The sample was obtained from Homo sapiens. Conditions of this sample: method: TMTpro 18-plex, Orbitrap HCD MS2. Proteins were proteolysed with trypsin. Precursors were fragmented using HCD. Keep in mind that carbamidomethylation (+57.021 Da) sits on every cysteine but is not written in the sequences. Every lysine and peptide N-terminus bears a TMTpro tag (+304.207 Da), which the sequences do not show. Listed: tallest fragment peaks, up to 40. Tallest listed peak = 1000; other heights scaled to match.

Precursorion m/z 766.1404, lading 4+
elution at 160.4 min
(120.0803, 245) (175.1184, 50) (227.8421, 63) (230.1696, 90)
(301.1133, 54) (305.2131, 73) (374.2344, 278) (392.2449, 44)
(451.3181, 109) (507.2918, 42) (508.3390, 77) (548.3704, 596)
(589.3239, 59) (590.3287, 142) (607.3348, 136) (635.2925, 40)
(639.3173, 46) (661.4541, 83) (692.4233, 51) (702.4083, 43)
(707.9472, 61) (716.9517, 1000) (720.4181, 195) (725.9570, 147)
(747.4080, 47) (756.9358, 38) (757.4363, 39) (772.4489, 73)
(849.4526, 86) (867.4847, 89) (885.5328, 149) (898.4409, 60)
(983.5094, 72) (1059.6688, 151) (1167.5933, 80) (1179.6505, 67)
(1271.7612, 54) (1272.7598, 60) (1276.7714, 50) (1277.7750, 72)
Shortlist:
1. QSSIFGGADVGFSGGIPS[+79.9663]PDKGHR | 85%
2. another sequence or form | 15%
PTMs: phosphorylation on S18
Chemical formula: C119[13C]14H208N33[15N]4O43P
Precursor error: +0.3 ppm
Explained intensity: 32%
Cleavages seen: 8 of 23
Source protein: UV radiation resistance-associated gene protein (UVRAG, Q9P2Y5)
Location: 481-504
Measured neutral mass: 3060.532 Da
Stretches of unproven order: Q1-S3, G6-D9, G11-I16, P17-S18, P19-H23
Peak identities:
m/z 120.0803: Imm-F
m/z 175.1184: y1
m/z 301.1133: internal GGAD
m/z 305.2131: tag ion
m/z 507.2918: y6^2
m/z 589.3239: b3-18
m/z 590.3287: y8-98^2
m/z 607.3348: b3
m/z 639.3173: y8^2
m/z 692.4233: a4
m/z 702.4083: b4-18
m/z 720.4181: b4
m/z 747.4080: y12-98^2
m/z 849.4526: y14-98^2
m/z 867.4847: b5
m/z 898.4409: y14^2
m/z 1167.5933: b9
m/z 1179.6505: y8-98